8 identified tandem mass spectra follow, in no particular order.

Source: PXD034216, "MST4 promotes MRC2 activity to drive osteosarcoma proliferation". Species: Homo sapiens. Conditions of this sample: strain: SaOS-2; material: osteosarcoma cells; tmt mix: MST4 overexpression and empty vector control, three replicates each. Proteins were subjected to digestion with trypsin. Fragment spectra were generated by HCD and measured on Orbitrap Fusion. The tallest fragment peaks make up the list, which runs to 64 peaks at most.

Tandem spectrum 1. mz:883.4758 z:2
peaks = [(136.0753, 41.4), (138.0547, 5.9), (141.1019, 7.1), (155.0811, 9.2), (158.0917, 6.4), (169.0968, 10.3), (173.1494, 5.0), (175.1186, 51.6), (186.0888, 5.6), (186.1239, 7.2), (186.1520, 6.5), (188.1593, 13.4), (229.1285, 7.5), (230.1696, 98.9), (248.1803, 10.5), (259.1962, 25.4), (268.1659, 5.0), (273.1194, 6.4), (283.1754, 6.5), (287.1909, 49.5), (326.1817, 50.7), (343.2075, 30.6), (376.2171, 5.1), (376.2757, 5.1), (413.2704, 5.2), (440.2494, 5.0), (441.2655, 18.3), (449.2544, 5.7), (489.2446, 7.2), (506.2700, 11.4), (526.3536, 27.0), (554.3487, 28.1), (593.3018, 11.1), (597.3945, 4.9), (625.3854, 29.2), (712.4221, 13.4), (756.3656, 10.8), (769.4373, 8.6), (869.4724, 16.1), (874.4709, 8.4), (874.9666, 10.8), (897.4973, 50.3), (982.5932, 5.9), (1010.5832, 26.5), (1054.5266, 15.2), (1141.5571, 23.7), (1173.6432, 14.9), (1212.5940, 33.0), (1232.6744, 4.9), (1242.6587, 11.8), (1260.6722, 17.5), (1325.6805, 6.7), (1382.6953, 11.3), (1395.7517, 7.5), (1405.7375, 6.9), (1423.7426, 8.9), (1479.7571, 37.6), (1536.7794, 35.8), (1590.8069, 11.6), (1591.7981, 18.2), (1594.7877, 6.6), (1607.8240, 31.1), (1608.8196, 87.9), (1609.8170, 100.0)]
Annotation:
m/z 175.1186: y1
m/z 343.2075: y3
m/z 506.2700: y4
m/z 593.3018: y5
m/z 756.3656: y6
m/z 1054.5266: y9
m/z 1141.5571: y10
m/z 1212.5940: y11
m/z 1325.6805: y12
m/z 1382.6953: y13
m/z 1479.7571: y14
m/z 287.1909: b1
m/z 441.2655: b3
m/z 554.3487: b4
m/z 625.3854: b5
m/z 712.4221: b6
m/z 769.4373: b7
m/z 897.4973: b8
m/z 1010.5832: b9
m/z 1173.6432: b10
m/z 1260.6722: b11
m/z 1423.7426: b12
m/z 158.0917: y1-NH3
m/z 229.1285: y2-NH3
m/z 326.1817: y3-NH3
m/z 489.2446: y4-NH3
m/z 1242.6587: b11-H2O
m/z 1405.7375: b12-H2O
m/z 259.1962: a1
m/z 413.2704: a3
m/z 526.3536: a4
m/z 597.3945: a5
m/z 1232.6744: a11
m/z 1395.7517: a12
m/z 874.4709: parent-H2O++
m/z 874.9666: parent-NH3++
m/z 141.1019: internal PA-CO
m/z 155.0811: internal PG
m/z 169.0968: internal PA
m/z 186.0888: internal GQ
m/z 268.1659: internal PGL
m/z 273.1194: internal SGQ
m/z 136.0753: imm. Y
m/z 230.1696: tag ion
Rank 1: [TMT6plex]-GPGLASGQLYSYPAR (0.99)
Mods: a TMT 6/10/11-plex tag on the N-terminus | Share of listed intensity explained: 69% | Cleavages seen: 13 of 14 | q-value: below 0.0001 | Precursor neutral mass: 1764.937 Da

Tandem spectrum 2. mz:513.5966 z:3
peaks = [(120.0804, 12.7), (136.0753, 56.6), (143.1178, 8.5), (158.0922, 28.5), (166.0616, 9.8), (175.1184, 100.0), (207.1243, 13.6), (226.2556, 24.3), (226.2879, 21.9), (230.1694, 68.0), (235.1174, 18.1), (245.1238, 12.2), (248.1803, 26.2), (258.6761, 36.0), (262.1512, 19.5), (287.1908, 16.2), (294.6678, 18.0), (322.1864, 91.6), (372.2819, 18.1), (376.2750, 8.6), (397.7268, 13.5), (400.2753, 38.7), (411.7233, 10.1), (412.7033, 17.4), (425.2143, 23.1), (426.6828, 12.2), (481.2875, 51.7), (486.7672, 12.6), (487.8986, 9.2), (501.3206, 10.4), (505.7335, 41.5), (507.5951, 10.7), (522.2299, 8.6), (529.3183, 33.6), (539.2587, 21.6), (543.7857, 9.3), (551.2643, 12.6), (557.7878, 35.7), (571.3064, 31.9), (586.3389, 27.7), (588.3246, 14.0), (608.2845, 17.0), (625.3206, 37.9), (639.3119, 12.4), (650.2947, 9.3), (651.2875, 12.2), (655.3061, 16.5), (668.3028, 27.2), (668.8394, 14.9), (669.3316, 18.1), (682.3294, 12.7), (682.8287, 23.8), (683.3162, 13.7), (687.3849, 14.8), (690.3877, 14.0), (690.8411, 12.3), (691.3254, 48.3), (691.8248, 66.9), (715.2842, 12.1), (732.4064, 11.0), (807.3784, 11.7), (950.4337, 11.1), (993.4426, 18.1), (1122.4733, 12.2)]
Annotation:
m/z 175.1184: y1
m/z 262.1512: y2
m/z 425.2143: y3
m/z 539.2587: y4
m/z 668.3028: y5
m/z 412.7033: y6++
m/z 505.7335: y8++
m/z 287.1908: b1
m/z 400.2753: b2
m/z 529.3183: b3
m/z 586.3389: b4
m/z 557.7878: b8++
m/z 639.3119: b9++
m/z 682.8287: b10++
m/z 158.0922: y1-NH3
m/z 245.1238: y2-NH3
m/z 522.2299: y4-NH3
m/z 650.2947: y5-H2O
m/z 807.3784: y6-NH3
m/z 993.4426: y8-NH3
m/z 1122.4733: y9-NH3
m/z 372.2819: a2
m/z 501.3206: a3
m/z 507.5951: parent-H2O+++
m/z 136.0753: imm. Y
m/z 230.1694: tag ion
Rank 1: [TMT6plex]-GLEGERENYSR (0.99)
Mods: a TMT 6/10/11-plex tag on the N-terminus | Share of listed intensity explained: 47% | Cleavages seen: 10 of 10 | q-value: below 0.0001 | Precursor neutral mass: 1537.768 Da

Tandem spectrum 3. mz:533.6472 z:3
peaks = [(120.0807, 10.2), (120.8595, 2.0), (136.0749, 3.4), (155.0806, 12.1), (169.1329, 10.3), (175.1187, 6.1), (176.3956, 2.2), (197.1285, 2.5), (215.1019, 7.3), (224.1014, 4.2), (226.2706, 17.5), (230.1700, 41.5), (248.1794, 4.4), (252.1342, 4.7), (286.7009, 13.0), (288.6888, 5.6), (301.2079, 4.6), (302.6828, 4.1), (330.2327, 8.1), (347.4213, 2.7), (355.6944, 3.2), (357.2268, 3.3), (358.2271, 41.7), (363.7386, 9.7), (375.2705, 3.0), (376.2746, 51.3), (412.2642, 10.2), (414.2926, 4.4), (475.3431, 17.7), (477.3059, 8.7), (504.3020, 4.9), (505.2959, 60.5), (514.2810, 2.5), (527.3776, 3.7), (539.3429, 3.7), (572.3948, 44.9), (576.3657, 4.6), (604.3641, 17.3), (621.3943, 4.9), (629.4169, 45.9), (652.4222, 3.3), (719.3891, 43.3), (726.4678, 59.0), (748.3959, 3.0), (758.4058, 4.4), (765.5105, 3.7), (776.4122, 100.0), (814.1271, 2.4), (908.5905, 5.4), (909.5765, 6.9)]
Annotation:
m/z 376.2746: y1
m/z 475.3431: y2
m/z 572.3948: y3
m/z 286.7009: y3++
m/z 629.4169: y4
m/z 726.4678: y5
m/z 363.7386: y5++
m/z 412.2642: y6++
m/z 358.2271: b1
m/z 505.2959: b2
m/z 604.3641: b3
m/z 719.3891: b4
m/z 776.4122: b5
m/z 758.4058: b5-H2O
m/z 330.2327: a1
m/z 477.3059: a2
m/z 576.3657: a3
m/z 155.0806: internal GP
m/z 169.1329: internal PV-CO
m/z 197.1285: internal PV
m/z 215.1019: internal VD
m/z 252.1342: internal GPP
m/z 120.0807: imm. F
m/z 230.1700: tag ion
Rank 1: [TMT6plex]-QFVDGPPGPVK[TMT6plex] (0.99)
Mods: a TMT 6/10/11-plex tag on the N-terminus and a TMT 6/10/11-plex tag on K11 | Share of listed intensity explained: 85% | Cleavages seen: 10 of 10 | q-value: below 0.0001 | Precursor neutral mass: 1597.920 Da

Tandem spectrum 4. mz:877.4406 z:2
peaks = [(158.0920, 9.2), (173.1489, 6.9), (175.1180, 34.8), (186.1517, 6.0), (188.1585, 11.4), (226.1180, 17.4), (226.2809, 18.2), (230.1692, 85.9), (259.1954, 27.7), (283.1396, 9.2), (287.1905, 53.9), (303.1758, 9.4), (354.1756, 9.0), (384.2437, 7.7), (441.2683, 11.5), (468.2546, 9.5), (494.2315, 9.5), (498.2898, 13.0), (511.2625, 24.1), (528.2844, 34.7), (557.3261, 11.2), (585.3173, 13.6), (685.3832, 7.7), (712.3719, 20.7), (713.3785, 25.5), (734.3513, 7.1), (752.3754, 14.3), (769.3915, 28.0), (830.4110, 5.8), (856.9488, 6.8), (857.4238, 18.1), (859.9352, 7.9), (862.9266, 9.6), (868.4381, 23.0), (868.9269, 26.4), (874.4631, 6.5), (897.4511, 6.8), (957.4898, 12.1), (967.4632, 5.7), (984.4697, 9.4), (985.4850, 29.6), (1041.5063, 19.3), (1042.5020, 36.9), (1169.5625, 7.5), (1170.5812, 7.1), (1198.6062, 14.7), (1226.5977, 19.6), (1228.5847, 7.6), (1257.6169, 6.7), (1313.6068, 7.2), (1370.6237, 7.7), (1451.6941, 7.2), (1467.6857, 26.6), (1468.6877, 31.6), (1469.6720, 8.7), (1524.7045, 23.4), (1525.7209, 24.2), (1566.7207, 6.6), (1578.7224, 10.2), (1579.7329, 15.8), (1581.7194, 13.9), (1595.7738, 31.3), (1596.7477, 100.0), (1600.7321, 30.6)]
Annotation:
m/z 175.1180: y1
m/z 303.1758: y3
m/z 528.2844: y5
m/z 712.3719: y7
m/z 769.3915: y8
m/z 897.4511: y9
m/z 984.4697: y10
m/z 1041.5063: y11
m/z 1169.5625: y12
m/z 1313.6068: y14
m/z 1370.6237: y15
m/z 1467.6857: y16
m/z 734.3513: y16++
m/z 287.1905: b1
m/z 384.2437: b2
m/z 441.2683: b3
m/z 498.2898: b4
m/z 585.3173: b5
m/z 713.3785: b6
m/z 857.4238: b8
m/z 985.4850: b9
m/z 1042.5020: b10
m/z 1226.5977: b12
m/z 1451.6941: b14
m/z 158.0920: y1-NH3
m/z 511.2625: y5-NH3
m/z 752.3754: b7-H2O
m/z 967.4632: b9-H2O
m/z 259.1954: a1
m/z 557.3261: a5
m/z 685.3832: a6
m/z 957.4898: a9
m/z 868.4381: parent-H2O++
m/z 868.9269: parent-NH3++
m/z 226.1180: internal PQ
m/z 283.1396: internal QGP
m/z 354.1756: internal PQGA
m/z 230.1692: tag ion
m/z 1468.6877: y16 M+1
Rank 1: [TMT6plex]-GPGGSQGSQGPSPQGAR (0.99)
Mods: a TMT 6/10/11-plex tag on the N-terminus | Share of listed intensity explained: 66% | Cleavages seen: 13 of 16 | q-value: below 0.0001 | Precursor neutral mass: 1752.867 Da

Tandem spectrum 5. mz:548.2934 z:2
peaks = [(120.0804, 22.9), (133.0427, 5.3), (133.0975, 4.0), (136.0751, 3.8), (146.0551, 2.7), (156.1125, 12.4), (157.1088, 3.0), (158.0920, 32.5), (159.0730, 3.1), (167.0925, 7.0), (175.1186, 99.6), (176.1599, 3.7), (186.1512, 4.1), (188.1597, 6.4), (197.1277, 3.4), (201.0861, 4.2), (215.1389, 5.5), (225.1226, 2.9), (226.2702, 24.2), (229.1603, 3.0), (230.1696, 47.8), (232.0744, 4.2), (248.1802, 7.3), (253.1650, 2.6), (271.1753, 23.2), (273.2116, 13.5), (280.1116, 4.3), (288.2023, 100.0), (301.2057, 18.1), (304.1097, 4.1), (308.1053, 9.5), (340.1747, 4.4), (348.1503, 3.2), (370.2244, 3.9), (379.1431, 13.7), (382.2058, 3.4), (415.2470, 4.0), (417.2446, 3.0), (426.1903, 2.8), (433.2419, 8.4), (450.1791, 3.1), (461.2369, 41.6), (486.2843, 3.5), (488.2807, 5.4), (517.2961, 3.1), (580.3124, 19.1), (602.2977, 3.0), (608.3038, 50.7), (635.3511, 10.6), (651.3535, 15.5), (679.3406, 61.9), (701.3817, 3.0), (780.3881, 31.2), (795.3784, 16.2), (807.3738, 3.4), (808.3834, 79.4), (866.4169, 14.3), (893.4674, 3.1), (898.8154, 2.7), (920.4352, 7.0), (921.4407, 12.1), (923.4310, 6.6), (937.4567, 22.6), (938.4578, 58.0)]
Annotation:
m/z 175.1186: y1
m/z 288.2023: y2
m/z 417.2446: y3
m/z 488.2807: y4
m/z 635.3511: y5
m/z 795.3784: y6
m/z 301.2057: b1
m/z 461.2369: b2
m/z 608.3038: b3
m/z 679.3406: b4
m/z 808.3834: b5
m/z 157.1088: y1-H2O
m/z 158.0920: y1-NH3
m/z 271.1753: y2-NH3
m/z 273.2116: a1
m/z 433.2419: a2
m/z 580.3124: a3
m/z 780.3881: a5
m/z 201.0861: internal AE
m/z 280.1116: internal C[Carbamidomethyl]F-CO
m/z 308.1053: internal C[Carbamidomethyl]F
m/z 379.1431: internal C[Carbamidomethyl]FA
m/z 120.0804: imm. F
m/z 133.0427: imm. C(cam)
m/z 230.1696: tag ion
Rank 1: [TMT6plex]-AC[Carbamidomethyl]FAELR (0.99)
Mods: a TMT 6/10/11-plex tag on the N-terminus and carbamidomethylation on C2 | Share of listed intensity explained: 72% | Cleavages seen: 6 of 6 | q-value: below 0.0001 | Precursor neutral mass: 1094.572 Da

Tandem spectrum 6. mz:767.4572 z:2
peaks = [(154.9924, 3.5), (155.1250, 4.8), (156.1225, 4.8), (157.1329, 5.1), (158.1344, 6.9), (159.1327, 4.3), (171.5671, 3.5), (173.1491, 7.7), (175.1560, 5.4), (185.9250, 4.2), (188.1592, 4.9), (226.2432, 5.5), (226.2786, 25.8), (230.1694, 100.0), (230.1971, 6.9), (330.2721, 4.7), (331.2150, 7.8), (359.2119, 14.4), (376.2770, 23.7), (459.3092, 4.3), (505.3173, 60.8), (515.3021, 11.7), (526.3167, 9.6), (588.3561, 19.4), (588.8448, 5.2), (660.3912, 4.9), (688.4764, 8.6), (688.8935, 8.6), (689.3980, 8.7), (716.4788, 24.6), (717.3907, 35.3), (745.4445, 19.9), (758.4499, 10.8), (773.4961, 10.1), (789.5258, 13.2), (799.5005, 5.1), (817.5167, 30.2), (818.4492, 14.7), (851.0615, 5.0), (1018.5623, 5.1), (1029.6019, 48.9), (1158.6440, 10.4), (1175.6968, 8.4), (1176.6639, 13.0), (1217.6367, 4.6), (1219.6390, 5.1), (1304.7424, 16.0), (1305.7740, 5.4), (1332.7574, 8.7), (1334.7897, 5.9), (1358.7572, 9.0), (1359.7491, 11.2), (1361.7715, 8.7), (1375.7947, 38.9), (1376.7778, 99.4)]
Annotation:
m/z 376.2770: y1
m/z 505.3173: y2
m/z 717.3907: y4
m/z 818.4492: y5
m/z 1175.6968: y6
m/z 588.3561: y6++
m/z 359.2119: b1
m/z 716.4788: b2
m/z 817.5167: b3
m/z 1029.6019: b5
m/z 515.3021: b5++
m/z 1158.6440: b6
m/z 799.5005: b3-H2O
m/z 331.2150: a1
m/z 688.4764: a2
m/z 789.5258: a3
m/z 758.4499: parent-H2O++
m/z 459.3092: internal K[TMT6plex]T
m/z 230.1694: tag ion
Rank 1: [TMT6plex]-EK[TMT6plex]TPDEK[TMT6plex] (0.95)
Mods: a TMT 6/10/11-plex tag on the N-terminus, a TMT 6/10/11-plex tag on K2 and a TMT 6/10/11-plex tag on K7 | Share of listed intensity explained: 53% | Cleavages seen: 5 of 6 | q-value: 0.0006 | Precursor neutral mass: 1532.900 Da

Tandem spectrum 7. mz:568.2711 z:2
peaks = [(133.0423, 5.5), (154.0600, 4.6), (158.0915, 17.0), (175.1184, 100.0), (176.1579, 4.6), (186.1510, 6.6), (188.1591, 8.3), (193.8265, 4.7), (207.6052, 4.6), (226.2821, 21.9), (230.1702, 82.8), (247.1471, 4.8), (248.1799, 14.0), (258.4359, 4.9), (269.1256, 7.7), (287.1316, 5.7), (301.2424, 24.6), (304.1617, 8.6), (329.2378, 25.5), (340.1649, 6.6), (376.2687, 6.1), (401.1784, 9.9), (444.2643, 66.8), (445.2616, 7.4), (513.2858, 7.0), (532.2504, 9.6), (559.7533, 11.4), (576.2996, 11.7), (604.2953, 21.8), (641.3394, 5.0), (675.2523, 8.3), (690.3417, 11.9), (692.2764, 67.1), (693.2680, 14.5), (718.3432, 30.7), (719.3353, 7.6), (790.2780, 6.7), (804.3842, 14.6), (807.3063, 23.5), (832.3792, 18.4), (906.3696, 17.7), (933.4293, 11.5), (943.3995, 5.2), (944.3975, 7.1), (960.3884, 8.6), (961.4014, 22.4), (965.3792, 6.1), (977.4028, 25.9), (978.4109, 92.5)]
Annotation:
m/z 175.1184: y1
m/z 304.1617: y2
m/z 532.2504: y4
m/z 692.2764: y5
m/z 807.3063: y6
m/z 329.2378: b1
m/z 444.2643: b2
m/z 604.2953: b3
m/z 718.3432: b4
m/z 832.3792: b5
m/z 158.0915: y1-NH3
m/z 287.1316: y2-NH3
m/z 401.1784: y3-NH3
m/z 675.2523: y5-NH3
m/z 790.2780: y6-NH3
m/z 944.3975: b6-NH3
m/z 301.2424: a1
m/z 576.2996: a3
m/z 690.3417: a4
m/z 804.3842: a5
m/z 559.7533: parent-NH3++
m/z 133.0423: imm. C(cam)
m/z 230.1702: tag ion
Rank 1: [TMT6plex]-VDC[Carbamidomethyl]NNER (0.99)
Mods: a TMT 6/10/11-plex tag on the N-terminus and carbamidomethylation on C3 | Share of listed intensity explained: 64% | Cleavages seen: 6 of 6 | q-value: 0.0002 | Precursor neutral mass: 1134.528 Da

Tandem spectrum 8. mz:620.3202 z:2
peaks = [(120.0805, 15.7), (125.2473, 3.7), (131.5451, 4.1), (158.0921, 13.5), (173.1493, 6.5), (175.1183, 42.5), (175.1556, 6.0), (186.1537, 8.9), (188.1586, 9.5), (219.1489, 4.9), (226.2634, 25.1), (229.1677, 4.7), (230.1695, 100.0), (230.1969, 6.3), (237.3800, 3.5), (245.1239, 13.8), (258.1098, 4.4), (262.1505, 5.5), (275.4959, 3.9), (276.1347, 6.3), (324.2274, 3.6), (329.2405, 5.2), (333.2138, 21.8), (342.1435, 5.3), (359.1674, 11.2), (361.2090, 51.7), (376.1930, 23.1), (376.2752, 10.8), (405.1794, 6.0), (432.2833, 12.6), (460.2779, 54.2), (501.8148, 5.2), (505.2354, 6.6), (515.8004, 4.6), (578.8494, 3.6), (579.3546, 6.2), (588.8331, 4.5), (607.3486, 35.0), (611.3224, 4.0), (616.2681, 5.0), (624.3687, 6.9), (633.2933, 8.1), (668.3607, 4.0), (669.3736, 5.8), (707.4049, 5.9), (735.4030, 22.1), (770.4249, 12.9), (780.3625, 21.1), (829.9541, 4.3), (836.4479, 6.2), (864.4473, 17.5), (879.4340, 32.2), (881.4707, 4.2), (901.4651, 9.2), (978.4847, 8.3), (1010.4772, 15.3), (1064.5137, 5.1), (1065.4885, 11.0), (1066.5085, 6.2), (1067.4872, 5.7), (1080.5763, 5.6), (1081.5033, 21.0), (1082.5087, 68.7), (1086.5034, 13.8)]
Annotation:
m/z 175.1183: y1
m/z 262.1505: y2
m/z 376.1930: y3
m/z 505.2354: y4
m/z 633.2933: y5
m/z 780.3625: y6
m/z 879.4340: y7
m/z 361.2090: b1
m/z 460.2779: b2
m/z 607.3486: b3
m/z 735.4030: b4
m/z 864.4473: b5
m/z 978.4847: b6
m/z 158.0921: y1-NH3
m/z 245.1239: y2-NH3
m/z 359.1674: y3-NH3
m/z 616.2681: y5-NH3
m/z 333.2138: a1
m/z 432.2833: a2
m/z 579.3546: a3
m/z 707.4049: a4
m/z 836.4479: a5
m/z 258.1098: internal QE
m/z 276.1347: internal FQ
m/z 120.0805: imm. F
m/z 230.1695: tag ion
Rank 1: [TMT6plex]-MVFQENSR (0.99)
Mods: a TMT 6/10/11-plex tag on the N-terminus | Share of listed intensity explained: 62% | Cleavages seen: 7 of 7 | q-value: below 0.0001 | Precursor neutral mass: 1238.626 Da